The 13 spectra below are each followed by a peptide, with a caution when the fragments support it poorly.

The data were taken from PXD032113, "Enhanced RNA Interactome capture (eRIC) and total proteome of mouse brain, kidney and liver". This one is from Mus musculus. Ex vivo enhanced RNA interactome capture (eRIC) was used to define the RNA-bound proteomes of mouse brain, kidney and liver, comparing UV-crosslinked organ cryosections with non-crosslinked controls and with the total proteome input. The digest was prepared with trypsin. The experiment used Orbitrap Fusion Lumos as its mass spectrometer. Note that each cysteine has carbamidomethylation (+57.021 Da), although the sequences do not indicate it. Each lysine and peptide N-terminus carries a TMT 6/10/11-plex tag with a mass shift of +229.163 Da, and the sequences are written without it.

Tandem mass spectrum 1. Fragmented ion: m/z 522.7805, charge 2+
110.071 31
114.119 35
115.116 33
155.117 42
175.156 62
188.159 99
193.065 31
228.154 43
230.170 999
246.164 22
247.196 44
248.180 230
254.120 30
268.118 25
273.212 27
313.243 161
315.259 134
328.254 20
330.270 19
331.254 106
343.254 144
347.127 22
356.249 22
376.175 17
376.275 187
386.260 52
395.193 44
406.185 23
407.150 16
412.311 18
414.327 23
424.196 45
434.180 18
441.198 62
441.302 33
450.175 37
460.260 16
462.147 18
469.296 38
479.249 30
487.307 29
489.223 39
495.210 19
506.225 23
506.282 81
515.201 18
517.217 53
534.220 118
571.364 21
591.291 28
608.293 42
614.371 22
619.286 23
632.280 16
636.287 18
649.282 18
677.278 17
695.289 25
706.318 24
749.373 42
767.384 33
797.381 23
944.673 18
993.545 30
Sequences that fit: no reliable match
Measured neutral mass: 1043.546 Da

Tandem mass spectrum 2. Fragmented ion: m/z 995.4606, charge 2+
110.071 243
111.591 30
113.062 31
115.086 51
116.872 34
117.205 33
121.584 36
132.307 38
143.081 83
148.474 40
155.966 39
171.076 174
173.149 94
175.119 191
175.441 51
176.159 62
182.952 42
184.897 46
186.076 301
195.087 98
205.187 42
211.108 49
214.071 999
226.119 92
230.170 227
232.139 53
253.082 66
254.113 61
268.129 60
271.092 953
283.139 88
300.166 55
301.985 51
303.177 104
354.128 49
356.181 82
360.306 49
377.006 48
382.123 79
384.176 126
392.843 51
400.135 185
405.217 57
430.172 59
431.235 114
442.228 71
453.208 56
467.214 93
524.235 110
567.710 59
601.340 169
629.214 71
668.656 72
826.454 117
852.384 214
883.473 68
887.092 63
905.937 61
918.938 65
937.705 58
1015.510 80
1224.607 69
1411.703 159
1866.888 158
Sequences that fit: unknown
Measured neutral mass: 1988.907 Da

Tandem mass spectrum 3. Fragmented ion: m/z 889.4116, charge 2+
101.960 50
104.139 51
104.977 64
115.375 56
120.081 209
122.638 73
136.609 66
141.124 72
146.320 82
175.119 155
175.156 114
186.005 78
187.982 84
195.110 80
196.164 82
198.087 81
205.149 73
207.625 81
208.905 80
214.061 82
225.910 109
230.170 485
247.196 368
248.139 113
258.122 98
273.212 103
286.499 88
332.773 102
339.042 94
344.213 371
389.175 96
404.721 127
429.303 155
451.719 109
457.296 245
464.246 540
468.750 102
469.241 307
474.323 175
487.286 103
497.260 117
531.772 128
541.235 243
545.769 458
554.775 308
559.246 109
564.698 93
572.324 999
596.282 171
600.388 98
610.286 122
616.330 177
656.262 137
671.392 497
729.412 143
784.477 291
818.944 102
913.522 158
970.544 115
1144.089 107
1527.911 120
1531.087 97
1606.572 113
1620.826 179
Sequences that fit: not identified
Measured neutral mass: 1776.809 Da

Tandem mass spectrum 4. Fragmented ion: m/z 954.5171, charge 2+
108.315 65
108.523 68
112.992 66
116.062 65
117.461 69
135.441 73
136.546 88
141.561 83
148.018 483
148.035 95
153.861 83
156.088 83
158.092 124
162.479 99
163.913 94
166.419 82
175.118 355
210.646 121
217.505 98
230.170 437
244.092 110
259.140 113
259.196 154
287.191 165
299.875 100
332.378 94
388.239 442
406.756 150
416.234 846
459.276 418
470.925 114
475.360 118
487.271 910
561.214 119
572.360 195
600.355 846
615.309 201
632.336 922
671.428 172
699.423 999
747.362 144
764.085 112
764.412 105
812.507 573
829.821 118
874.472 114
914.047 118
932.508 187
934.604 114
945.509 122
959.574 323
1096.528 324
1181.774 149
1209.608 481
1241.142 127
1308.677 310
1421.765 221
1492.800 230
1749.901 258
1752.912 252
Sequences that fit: not identified
Measured neutral mass: 1907.020 Da

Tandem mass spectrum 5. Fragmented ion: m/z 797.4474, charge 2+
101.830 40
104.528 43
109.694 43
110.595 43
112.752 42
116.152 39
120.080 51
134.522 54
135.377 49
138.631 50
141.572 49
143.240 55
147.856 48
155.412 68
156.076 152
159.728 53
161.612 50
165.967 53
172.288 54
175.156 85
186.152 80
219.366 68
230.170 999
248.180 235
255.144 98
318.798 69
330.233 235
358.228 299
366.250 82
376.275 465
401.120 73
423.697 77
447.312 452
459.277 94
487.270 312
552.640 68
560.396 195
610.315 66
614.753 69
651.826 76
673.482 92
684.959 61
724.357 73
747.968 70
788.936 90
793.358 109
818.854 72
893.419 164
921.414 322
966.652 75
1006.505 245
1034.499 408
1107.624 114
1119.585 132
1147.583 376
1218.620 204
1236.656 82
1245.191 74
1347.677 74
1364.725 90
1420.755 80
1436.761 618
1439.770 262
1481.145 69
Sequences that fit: unknown
Measured neutral mass: 1592.880 Da

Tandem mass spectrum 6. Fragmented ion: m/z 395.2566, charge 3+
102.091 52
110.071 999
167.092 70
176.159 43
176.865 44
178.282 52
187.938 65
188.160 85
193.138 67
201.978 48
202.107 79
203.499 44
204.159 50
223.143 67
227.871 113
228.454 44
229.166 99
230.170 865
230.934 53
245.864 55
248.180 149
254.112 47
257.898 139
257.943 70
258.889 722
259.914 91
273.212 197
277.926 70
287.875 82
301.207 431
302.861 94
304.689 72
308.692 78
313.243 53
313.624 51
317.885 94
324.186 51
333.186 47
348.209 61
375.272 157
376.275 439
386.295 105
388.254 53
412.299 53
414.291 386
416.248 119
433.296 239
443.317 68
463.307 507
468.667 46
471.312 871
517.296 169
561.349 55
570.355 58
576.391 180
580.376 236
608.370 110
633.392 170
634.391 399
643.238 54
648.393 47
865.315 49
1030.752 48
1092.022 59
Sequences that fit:
1) ALGHLSK - 0.90
Theoretical neutral mass: 1182.7490 Da; Explained intensity: 53%; Organism: Mus musculus; Measured neutral mass: 1182.748 Da
Assignments: imm H = 110.07 | tag ion = 230.17 | a1 = 273.21 | b1 = 301.21 | b4 2+ = 304.69 | y1 = 376.28 | a2 = 386.30 | b2 = 414.29 | a3 = 443.32 | y2 = 463.31 | b3 = 471.31 | y3 = 576.39 | a4 = 580.38 | b4 = 608.37

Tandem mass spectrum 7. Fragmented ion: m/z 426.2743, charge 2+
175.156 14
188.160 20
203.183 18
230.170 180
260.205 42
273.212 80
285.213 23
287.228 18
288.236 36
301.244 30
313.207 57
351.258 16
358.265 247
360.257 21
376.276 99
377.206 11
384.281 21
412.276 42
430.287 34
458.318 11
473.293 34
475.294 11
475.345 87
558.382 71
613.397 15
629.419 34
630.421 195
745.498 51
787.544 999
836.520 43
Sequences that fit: no peptide assigned
Measured neutral mass: 850.534 Da

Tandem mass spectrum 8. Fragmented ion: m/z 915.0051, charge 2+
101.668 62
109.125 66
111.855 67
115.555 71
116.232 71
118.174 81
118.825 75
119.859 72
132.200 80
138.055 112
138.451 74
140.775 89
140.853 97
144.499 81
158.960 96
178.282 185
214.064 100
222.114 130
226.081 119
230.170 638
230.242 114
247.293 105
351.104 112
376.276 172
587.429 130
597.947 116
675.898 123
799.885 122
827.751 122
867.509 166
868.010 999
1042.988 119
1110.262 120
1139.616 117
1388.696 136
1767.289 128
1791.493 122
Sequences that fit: no reliable match
Measured neutral mass: 1827.996 Da

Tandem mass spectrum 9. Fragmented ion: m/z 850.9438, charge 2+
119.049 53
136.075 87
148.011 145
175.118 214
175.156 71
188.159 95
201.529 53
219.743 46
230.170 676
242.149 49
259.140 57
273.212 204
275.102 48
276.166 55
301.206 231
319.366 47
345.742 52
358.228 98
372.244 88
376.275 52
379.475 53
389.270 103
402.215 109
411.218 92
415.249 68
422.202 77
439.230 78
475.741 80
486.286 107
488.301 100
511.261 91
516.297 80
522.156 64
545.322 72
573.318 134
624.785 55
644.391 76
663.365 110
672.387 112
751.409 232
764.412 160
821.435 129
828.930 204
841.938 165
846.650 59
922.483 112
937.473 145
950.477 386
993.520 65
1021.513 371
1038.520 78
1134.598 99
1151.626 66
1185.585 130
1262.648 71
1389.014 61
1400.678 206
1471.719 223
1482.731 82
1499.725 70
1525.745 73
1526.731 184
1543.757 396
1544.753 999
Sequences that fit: no peptide assigned
Measured neutral mass: 1699.873 Da

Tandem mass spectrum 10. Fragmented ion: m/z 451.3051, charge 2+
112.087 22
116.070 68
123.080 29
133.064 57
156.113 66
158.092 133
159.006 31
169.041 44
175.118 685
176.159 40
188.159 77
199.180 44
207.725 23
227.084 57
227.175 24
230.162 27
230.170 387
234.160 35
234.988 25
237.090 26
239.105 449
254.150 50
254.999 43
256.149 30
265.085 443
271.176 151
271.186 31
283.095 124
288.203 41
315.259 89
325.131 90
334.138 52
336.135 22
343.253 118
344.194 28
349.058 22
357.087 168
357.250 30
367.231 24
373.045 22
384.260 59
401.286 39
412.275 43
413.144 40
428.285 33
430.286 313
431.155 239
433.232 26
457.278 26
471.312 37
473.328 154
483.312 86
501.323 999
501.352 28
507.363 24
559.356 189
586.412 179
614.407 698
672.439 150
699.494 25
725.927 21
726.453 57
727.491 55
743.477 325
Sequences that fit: unassigned
Measured neutral mass: 900.596 Da

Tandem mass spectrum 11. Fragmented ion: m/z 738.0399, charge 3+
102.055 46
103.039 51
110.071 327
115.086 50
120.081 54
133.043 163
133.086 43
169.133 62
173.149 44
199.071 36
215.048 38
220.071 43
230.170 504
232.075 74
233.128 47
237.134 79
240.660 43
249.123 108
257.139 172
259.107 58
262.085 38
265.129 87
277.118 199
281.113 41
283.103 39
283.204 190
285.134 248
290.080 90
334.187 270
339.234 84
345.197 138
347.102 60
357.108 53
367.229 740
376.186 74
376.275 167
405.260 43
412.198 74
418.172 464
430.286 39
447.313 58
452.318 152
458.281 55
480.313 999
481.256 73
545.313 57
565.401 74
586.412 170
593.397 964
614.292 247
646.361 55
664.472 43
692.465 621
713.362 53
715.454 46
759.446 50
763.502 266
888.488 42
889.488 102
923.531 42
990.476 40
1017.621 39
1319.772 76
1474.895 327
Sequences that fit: no reliable match
Measured neutral mass: 2211.098 Da

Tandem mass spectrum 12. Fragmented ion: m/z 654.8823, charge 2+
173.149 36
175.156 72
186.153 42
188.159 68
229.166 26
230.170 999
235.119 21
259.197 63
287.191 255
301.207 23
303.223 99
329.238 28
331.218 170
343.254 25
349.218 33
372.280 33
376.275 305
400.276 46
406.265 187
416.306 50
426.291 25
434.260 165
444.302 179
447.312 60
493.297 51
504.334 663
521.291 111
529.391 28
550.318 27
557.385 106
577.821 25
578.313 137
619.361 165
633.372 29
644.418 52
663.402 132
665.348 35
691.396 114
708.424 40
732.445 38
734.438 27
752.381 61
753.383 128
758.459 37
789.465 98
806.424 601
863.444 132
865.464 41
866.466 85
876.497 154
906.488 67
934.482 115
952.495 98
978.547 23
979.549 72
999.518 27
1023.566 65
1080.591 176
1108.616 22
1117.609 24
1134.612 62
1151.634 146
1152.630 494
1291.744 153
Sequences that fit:
1) TILDM(ox)NK - 0.55
Measured neutral mass: 1307.750 Da
Assignments: tag ion = 230.17 | a1 = 303.22 | b1 = 331.22 | y1 = 376.28 | a2 = 416.31 | b2-H2O = 426.29 | b2 = 444.30 | a3 = 529.39 | b3 = 557.39 | y4 = 752.38 | y5 = 865.46 | y6 = 978.55

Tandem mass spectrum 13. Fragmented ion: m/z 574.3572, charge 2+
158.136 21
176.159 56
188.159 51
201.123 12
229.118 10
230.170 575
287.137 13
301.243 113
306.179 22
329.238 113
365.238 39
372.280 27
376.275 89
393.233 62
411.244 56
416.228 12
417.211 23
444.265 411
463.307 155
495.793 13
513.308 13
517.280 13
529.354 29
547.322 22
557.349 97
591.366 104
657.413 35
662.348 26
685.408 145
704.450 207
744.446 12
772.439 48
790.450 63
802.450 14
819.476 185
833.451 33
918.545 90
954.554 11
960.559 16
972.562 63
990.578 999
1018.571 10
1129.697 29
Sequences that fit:
1) VDAVASK - 0.25
Measured neutral mass: 1146.700 Da
Assignments: tag ion = 230.17 | a1 = 301.24 | b1 = 329.24 | y1 = 376.28 | b2 = 444.27 | y2 = 463.31 | a5 = 657.41 | b5 = 685.41 | y5 = 704.45 | a6 = 744.45 | b6 = 772.44 | y6-NH3 = 802.45 | y6 = 819.48